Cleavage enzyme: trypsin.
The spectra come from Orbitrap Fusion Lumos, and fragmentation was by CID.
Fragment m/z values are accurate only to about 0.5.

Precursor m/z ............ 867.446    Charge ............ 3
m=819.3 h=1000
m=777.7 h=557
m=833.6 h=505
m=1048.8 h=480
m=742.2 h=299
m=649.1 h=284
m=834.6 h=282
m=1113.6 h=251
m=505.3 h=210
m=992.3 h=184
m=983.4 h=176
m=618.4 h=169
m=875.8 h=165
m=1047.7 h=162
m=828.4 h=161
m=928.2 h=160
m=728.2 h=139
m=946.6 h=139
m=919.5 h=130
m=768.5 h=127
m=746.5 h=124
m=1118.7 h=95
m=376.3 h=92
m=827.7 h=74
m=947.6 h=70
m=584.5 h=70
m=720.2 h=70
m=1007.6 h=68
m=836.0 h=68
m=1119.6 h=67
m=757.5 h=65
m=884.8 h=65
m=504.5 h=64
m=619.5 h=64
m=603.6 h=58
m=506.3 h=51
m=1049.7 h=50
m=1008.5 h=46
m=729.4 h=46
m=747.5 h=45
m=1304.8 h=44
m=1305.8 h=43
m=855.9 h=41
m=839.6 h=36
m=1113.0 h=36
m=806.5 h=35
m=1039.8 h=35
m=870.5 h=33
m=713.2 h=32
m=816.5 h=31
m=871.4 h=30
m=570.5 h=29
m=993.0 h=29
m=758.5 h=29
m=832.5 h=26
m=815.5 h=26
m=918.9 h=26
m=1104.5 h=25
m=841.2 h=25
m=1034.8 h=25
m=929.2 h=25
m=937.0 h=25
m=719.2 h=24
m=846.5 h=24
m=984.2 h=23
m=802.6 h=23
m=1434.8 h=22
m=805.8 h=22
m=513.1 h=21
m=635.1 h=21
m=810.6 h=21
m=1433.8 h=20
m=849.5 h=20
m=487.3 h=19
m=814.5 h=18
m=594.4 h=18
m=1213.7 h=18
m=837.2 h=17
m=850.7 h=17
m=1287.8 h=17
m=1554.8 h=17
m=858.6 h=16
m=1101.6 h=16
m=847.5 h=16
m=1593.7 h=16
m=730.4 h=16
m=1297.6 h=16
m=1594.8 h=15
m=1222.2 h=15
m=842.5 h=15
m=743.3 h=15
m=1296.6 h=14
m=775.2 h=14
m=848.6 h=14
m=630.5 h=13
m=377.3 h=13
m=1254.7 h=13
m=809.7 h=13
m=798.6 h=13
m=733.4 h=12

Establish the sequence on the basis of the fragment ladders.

Charge 3+ and m/z 867.446 put the neutral mass of the precursor at 2599.316 Da.

y series | from C-terminus | start H2O + H+ (19.018):
y1 376.3: +357.3 = K(+229.16)
y2 505.3: +129.0 = E
y3 618.4: +113.1 = L/I
y4 746.5: +128.1 = Q
y5 833.6: +87.1 = S
y6 946.6: +113.0 = L/I
y7 1047.7: +101.1 = T
y8 1118.7: +71.0 = A
y9 1304.8: +186.1 = W
y10 1433.8: +129.0 = E
Last y ion to MH+: 1166.5 = unidentified residues

The b series is read from the N-terminus and starts from a proton (1.007):
b(n) 594.4: +593.4 = unidentified residues
b(n) 757.5: +163.1 = Y
b(n) 870.5: +113.0 = L/I
b(n) 1007.6: +137.1 = H
b(n) 1296.6: +289.0 = possibly C(+57.02) + E (order not shown)

Across the two ladders, b 1007.6 to the complement of y 1433.8: 159.9 = C(+57.02)

So far the sequence reads [gap 593.4]YLHC[Carbamidomethyl]EWATLSQLEK[TMT6plex], with masses in place of the unread parts. Mass does not tell L from I, so L stands for either.

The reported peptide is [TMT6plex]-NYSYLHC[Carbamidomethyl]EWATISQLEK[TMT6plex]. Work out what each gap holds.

Gap 593.4 -> [TMT6plex]-NYS (593.301)
Its calculated mass is 2599.315 Da, and the precursor gives 2599.316.

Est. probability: 99%
Ion assignments: 819.3 = b11-H2O++ or b11-NH3++; 777.7 = b10++; 833.6 = y5; 1048.8 = b15++; 742.2 = b9++; 649.1 = b8++; 834.6 = y5 isotope; 505.3 = y2; 992.3 = b14++; 983.4 = b14-H2O++ or b14-NH3++; 618.4 = y3; 875.8 = b12-H2O++ or b12-NH3++; 1047.7 = y7; 928.2 = b13++; 946.6 = y6; 768.5 = b10-H2O++; 746.5 = y4; 1118.7 = y8; 376.3 = y1; 947.6 = y6 isotope; 1007.6 = b6; 1119.6 = y8 isotope; 757.5 = b4; 504.5 = b6++; 619.5 = y3 isotope; 506.3 = y2 isotope; 1008.5 = b6 isotope; 747.5 = y4 isotope; 1304.8 = y9; 1305.8 = y9 isotope; 1113.0 = b16++; 870.5 = b5; 816.5 = y5-NH3; 758.5 = b4 isotope; 815.5 = y5-H2O; 1434.8 = y10 isotope; 1433.8 = y10; 594.4 = b3; 1296.6 = b8; 377.3 = y1 isotope